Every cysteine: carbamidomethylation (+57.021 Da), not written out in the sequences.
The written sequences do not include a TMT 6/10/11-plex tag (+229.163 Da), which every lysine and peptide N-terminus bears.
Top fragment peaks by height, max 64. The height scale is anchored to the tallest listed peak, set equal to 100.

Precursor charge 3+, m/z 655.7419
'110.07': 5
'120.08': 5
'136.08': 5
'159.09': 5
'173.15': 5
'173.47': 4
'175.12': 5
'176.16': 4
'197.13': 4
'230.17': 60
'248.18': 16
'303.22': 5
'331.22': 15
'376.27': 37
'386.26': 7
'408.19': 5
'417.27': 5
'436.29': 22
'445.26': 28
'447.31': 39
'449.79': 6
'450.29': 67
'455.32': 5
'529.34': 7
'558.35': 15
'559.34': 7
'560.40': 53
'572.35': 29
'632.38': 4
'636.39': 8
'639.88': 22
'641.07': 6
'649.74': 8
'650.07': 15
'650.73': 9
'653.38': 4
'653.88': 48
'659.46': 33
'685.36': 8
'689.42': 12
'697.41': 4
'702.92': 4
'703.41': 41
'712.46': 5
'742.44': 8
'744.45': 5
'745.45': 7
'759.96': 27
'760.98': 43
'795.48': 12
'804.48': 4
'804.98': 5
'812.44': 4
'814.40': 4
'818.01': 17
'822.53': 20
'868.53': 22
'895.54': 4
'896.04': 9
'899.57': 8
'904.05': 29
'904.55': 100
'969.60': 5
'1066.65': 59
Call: TNPKPFYVLAK, very high
Calculated monoisotopic mass: 1964.2068 Da | Error: -1.5 ppm | Explained intensity: 64% | Backbone bonds with an ion: 10 of 10 | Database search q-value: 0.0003 | Species: Chaetomium thermophilum | Neutral mass: 1964.204 Da
Explained peaks: 376.27 y1 +K, 447.31 y2 +A, 560.40 y3 +L, 659.46 y4 +V, 822.53 y5 +Y, 969.60 y6 +F, 1066.65 y7 +P, 712.46 y8++ +K, 760.98 y9++ +P, 818.01 y10++ +N, 331.22 b1 +T, 445.26 b2 +N, 899.57 b4 +PK, 450.29 b4++, 572.35 b6++ +PF, 653.88 b7++ +Y, 703.41 b8++ +V, 759.96 b9++ +L, 795.48 b10++ +A, 303.22 a1, 417.27 a2, 649.74 prec-H2O+++, 650.07 prec-NH3+++, 408.19 internal PFY, 455.32 internal PK, 120.08 Imm-F, 136.08 Imm-Y, 230.17 tag ion

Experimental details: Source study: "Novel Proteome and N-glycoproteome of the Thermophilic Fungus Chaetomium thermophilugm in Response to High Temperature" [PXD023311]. The sample analysed here came from Thermochaetoides thermophila. Recorded for this sample: strain: CGMCC 3.17990; material: mycelium; medium: CCM medium; time: 3 days growth; temperature: 30, 50 and 55 °C mixed in one TMT set; fraction: 18. The peptides come from proteins digested with trypsin. Acquisition details: instrument Q Exactive Plus, fragmentation HCD.